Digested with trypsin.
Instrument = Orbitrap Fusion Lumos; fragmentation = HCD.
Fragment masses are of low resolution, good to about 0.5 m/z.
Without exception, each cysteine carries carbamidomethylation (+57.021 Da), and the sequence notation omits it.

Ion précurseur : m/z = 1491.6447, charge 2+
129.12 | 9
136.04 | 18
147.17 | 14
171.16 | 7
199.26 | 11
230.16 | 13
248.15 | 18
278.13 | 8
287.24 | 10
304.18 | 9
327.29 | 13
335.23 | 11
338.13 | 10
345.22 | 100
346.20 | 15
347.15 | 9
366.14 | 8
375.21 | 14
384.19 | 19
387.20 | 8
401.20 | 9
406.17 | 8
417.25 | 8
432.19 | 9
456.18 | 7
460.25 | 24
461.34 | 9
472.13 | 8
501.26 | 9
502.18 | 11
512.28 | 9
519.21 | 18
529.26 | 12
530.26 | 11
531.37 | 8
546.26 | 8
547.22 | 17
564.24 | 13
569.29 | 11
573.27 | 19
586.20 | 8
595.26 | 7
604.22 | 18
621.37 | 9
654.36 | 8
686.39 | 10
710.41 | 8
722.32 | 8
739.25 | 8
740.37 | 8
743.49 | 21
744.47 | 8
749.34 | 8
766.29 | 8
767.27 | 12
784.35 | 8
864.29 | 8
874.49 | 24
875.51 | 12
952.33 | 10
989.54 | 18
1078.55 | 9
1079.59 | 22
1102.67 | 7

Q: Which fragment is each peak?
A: 129.12 [y(1)-H2O+], 136.04 [imm. Y], 147.17 [y(1)+], 230.16 [b(3)+ or y(2)-H2O+], 248.15 [y(2)+], 287.24 [b(4)+], 345.22 [y(3)+], 384.19 [b(5)-NH3+], 401.20 [b(5)+], 460.25 [y(4)+], 461.34 [y(4)+ M+1], 546.26 [b(6)-H2O+], 547.22 [b(6)-NH3+], 564.24 [b(6)+], 573.27 [y(5)+], 604.22 [b(7)-NH3+], 621.37 [b(7)+], 686.39 [y(6)+], 743.49 [y(7)+], 744.47 [y(7)+ M+1], 766.29 [b(8)-H2O+], 767.27 [b(8)-NH3+], 784.35 [b(8)+], 874.49 [y(8)+], 875.51 [y(8)+ M+1], 952.33 [b(10)-NH3+], 989.54 [y(9)+], 1102.67 [y(10)+]

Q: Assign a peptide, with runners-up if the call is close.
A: GGDGNYGYNAATEEYGNM(ox)IDMGILDPTK
Estimated probability: 99%

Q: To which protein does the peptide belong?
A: Chaperonin GroEL (groEL, P0A6F7), residues 471 to 498.

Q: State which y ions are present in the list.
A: y1, y2, y3, y4, y5, y6, y7, y8, y9 and y10.

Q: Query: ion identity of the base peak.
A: mz=345.22; ion=y(3)+; description=the last 3 residues (PTK), charge 1+

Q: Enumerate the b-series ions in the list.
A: b4, b5, b6, b7 and b8.